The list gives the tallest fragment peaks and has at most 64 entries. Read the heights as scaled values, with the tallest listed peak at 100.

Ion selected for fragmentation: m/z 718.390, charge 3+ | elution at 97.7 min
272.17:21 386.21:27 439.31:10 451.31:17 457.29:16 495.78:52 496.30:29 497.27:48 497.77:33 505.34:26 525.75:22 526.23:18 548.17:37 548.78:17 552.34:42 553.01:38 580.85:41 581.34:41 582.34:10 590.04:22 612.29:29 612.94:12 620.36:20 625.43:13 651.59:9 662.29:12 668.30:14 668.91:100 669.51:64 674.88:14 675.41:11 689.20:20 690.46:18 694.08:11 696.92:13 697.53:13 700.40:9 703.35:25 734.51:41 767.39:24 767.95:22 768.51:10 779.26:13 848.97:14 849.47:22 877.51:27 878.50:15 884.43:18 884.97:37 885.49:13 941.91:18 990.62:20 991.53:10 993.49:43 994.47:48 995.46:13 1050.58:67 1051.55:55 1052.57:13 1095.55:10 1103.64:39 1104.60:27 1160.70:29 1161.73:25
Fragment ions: 272.17 -> y2 | 386.21 -> y3 | 457.29 -> y4 | 620.36 -> y5 | 767.39 -> y6 | 993.49 -> y8 | 497.27 -> y8²⁺ | 1050.58 -> y9 | 525.75 -> y9²⁺ | 505.34 -> b2 | 877.51 -> b6 | 990.62 -> b7 | 1103.64 -> b8 | 552.34 -> b8²⁺ | 1160.70 -> b9 | 580.85 -> b9²⁺ | 694.08 -> b11²⁺ | 848.97 -> b13²⁺ | 884.97 -> b14²⁺ | 734.51 -> a5 | 439.31 -> y4-H2O or b6²⁺ | 878.50 -> b6 iso1 | 991.53 -> b7 iso1 | 1051.55 -> y9 iso1 | 1104.60 -> b8 iso1 | 1161.73 -> b9 iso1
Assignment: [+304.2071]-TVSLGDLLGPEFYANPR
Probability correct: 0.99
Elemental formula: C92[13C]7H154N22[15N]2O29 | Intensity explained: 46% | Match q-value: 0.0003 | Source protein: SGNH hydrolase family (KY5_3276, A0A291QA27) | Position in protein: 223-239 | Species: Streptomyces formicae

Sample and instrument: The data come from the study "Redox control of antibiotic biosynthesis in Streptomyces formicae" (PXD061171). The origin of the sample is Streptomyces formicae. Experimental condition: material: whole-cell biomass; medium: SFM agar; time: 5 days growth. The protein sample was treated with trypsin for digestion. Instrument: Orbitrap Eclipse (fragmentation by CID). Expect fragment mass errors of up to 0.5 m/z.